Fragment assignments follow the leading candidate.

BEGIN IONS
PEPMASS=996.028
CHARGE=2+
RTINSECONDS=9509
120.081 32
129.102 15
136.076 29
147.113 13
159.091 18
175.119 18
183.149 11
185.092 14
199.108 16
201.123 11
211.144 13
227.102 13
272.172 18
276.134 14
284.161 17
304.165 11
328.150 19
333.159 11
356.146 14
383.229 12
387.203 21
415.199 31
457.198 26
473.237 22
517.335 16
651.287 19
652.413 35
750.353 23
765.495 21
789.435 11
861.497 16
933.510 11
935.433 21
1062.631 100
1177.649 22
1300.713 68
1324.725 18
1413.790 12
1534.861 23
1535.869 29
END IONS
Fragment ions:
- y1, 175.119
- y2, 272.172
- y6, 652.413
- y7, 765.495
- y10, 1062.631
- y11, 1177.649
- y12, 1324.725
- y14, 1534.861
- b2, 199.108
- b3, 328.150
- b4, 457.198
- internal PL-28, 183.149
- internal PL, 211.144
- internal PE, 227.102
- internal PEE, 356.146
- internal PLFD, 473.237
- imm. F, 120.081
- y14+i, 1535.869
Candidate: TPEEPLFDPAEIPGLIPR
Match confidence: secure, 99%
Modified residues: none; Chemical formula: C92H143N21O28; Calculated mass: 1990.0411 Da; Share of listed intensity explained: 52%; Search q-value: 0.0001; Source protein: methylcrotonoyl-CoA carboxylase (DPMN_091651, A0A9D4R0X0); Residues: 320-337; Observed mass: 1990.041 Da

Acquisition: The sample was prepared from Dreissena rostriformis bugensis. Experimental condition: material: digestive gland. The peptides come from proteins digested with trypsin. The peptides were measured on Q Exactive HF-X.